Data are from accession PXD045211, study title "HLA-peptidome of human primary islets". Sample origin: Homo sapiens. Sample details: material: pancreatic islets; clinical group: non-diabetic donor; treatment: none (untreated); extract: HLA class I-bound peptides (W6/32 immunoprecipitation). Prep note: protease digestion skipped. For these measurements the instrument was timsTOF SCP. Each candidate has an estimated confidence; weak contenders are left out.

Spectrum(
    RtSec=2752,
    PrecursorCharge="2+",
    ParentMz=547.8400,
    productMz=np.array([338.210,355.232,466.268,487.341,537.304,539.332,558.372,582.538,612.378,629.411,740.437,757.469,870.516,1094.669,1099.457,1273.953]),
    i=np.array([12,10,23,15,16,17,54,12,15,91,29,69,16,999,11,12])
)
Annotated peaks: 487.341: y(4), 558.372: y(5), 629.411: y(6), 757.469: y(7), 338.210: b(3), 466.268: b(4), 537.304: b(5), 612.378: y(6)-NH3, 740.437: y(7)-NH3, 539.332: p-NH3 2+, 1094.669: p, 355.232: int(LLQ)
Best match: (-17.03)-QLLQAALRAK (0.90)
Chemical formula: C49H87N15O13; Theoretical neutral mass: 1093.6608 Da; Precursor error: +4.3 ppm; Explained intensity: 96%; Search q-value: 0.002; Protein: Coiled-coil and C2 domain-containing protein 1A (CC2D1A, Q6P1N0); Residues: 503-512; Organism: Homo sapiens; Neutral mass: 1093.665 Da